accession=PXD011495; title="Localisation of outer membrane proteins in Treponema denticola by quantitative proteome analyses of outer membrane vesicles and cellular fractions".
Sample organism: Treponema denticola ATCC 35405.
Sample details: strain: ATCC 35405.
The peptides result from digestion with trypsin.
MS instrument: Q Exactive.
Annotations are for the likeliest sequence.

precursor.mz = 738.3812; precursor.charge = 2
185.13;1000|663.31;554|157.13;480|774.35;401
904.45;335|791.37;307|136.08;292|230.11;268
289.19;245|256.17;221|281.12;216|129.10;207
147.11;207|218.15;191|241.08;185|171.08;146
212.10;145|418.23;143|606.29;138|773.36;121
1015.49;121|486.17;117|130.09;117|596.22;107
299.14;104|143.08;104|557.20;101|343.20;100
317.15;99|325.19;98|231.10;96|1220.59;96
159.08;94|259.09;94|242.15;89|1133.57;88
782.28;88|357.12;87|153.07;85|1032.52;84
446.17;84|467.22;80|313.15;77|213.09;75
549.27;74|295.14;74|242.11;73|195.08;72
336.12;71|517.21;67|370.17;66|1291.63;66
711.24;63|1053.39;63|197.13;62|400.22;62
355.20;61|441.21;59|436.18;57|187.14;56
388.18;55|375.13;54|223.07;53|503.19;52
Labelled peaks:
| m/z | ion |
|---|---|
| 147.11 | y1 +K |
| 218.15 | y2 +A |
| 289.19 | y3 +A |
| 418.23 | y4 +E |
| 549.27 | y5 +M |
| 606.29 | y6 +G |
| 663.31 | y7 +G |
| 791.37 | y8 +Q |
| 904.45 | y9 +I |
| 1032.52 | y10 +Q |
| 1133.57 | y11 +T |
| 1220.59 | y12 +S |
| 1291.63 | y13 +A |
| 185.13 | b2 +IA |
| 256.17 | b3 +A |
| 343.20 | b4 +S |
| 129.10 | y1-H2O |
| 130.09 | y1-NH3 |
| 400.22 | y4-H2O |
| 773.36 | y8-H2O |
| 774.35 | y8-NH3 |
| 1015.49 | y10-NH3 |
| 325.19 | b4-H2O |
| 157.13 | a2 |
| 143.08 | int AA |
| 159.08 | int AS |
| 212.10 | int TQ-H2O |
| 230.11 | int TQ |
| 242.15 | int QI |
| 299.14 | int STQ-H2O |
| 317.15 | int STQ |
| 375.13 | int GGME |
| 388.18 | int ASTQ |
Leading candidate: IAASTQIQGGMEAAK
Match confidence: 0.99
Modifications: none
Formula: C61H106N18O22S
Share of listed intensity explained: 69%
Cleavages seen: 13 of 14
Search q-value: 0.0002
Protein: SPFH domain/Band 7 family protein (TDE_0704, Q73PU2)
Taxon: Treponema denticola
Neutral mass: 1474.748 Da
Stretches of unproven order: I1-A2